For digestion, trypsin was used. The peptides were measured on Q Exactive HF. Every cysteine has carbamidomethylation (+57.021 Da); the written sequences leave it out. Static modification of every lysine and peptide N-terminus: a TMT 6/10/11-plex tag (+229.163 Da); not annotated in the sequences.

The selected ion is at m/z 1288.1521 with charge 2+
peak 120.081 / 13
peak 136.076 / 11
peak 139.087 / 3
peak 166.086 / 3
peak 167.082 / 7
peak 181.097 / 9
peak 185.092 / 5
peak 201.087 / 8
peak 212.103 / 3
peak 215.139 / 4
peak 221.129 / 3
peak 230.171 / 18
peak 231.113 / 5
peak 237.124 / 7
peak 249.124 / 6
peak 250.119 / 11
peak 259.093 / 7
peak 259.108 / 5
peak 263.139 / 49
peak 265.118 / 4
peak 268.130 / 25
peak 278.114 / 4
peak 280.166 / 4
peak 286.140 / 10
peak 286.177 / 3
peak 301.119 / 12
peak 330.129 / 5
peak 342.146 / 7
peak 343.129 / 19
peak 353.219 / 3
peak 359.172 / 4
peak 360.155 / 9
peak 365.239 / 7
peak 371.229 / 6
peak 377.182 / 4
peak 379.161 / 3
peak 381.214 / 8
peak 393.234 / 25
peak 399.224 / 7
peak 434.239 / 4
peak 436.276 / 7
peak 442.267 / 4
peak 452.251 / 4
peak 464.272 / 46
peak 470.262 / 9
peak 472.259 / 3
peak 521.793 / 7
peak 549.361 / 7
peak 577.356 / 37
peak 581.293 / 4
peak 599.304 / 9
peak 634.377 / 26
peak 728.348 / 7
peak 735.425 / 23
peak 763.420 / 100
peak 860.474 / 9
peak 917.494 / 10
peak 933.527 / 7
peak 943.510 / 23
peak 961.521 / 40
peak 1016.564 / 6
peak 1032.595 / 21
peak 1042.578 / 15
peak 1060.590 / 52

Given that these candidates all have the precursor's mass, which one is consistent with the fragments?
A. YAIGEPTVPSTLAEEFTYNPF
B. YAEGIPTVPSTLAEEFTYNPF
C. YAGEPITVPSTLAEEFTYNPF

Choice A, YAIGEPTVPSTLAEEFTYNPF.

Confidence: 99%
Annotation:
- b5, 763.420
- b8, 1060.590
- y2, 263.139
- b2, 464.272
- b7, 961.521
- b3, 577.356
- b4, 634.377
- b1, 393.234
- internal PST-H2O, 268.130
- b7-H2O, 943.510
- a5, 735.425
- a8, 1032.595
- whole tag, 230.171
- b8-H2O, 1042.578
- F immonium, 120.081
- Y immonium, 136.076
- internal YN-CO, 250.119
- internal PST, 286.140
- internal PSTLAE, 599.304
- b6, 860.474
- y3-NH3, 360.155
- internal PSTLA, 470.262
- internal AE, 201.087
- a1, 365.239
- a7, 933.527
- internal PSTL, 399.224
- a3, 549.361
- a2, 436.276
- internal TY-CO, 237.124
- internal EE, 259.093
- internal PS-H2O, 167.082
- internal FT, 249.124
- internal FT-H2O, 231.113
- internal PS, 185.092
- internal AEE, 330.129
- y3, 377.182
- y3-H2O, 359.172
- internal YN, 278.114
- internal TL, 215.139
- internal TY, 265.118
- internal TYN, 379.161
- internal NP, 212.103
- internal TLA, 286.177
- internal FT-CO, 221.129
- y1, 166.086